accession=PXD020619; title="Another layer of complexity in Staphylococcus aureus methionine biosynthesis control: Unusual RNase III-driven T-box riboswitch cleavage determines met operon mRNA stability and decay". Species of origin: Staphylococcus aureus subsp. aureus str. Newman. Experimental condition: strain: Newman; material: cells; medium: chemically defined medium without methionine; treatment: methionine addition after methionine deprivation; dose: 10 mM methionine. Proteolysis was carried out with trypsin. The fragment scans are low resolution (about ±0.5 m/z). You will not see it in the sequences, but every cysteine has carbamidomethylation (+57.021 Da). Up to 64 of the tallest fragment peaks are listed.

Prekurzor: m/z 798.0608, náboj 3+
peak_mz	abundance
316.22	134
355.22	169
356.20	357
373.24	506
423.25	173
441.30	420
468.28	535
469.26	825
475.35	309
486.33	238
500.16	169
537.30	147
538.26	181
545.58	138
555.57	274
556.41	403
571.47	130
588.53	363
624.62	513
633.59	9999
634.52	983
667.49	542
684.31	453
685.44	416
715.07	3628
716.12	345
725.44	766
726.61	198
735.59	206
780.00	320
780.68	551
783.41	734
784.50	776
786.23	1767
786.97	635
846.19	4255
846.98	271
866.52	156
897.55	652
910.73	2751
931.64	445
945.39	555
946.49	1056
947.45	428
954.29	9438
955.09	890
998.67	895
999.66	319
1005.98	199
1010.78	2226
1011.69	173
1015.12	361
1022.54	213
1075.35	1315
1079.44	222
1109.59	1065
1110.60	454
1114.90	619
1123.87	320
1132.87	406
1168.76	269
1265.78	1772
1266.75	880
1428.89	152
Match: QDEISEVYYPGLTTAHLEQAK (75%); else QDEISEVYYPGLTATHLEQAK (10%)
The fragments do not clearly separate these candidates.
Neutral mass: 2391.161 Da
Interpreted peaks for the first candidate:
b3-NH3 356.20
b3 373.24
b4-H2O 468.28
b4-NH3 469.26
y4 475.35
b4 486.33
y5 588.53
y12++ 633.59
b6-H2O 684.31
y13++ 715.07
y6 725.44
y6 isotope 726.61
b7-H2O 783.41
b7-NH3 784.50
y15++ 846.19
y8 897.55
y16++ 910.73
b8-H2O 946.49
y17++ 954.29
y9 998.67
y9 isotope 999.66
y18++ 1010.78
b18-H2O++ 1015.12
y19++ 1075.35
b9-H2O 1109.59
y20++ 1132.87
y11 1168.76
y12 1265.78
y12 isotope 1266.75
y13 1428.89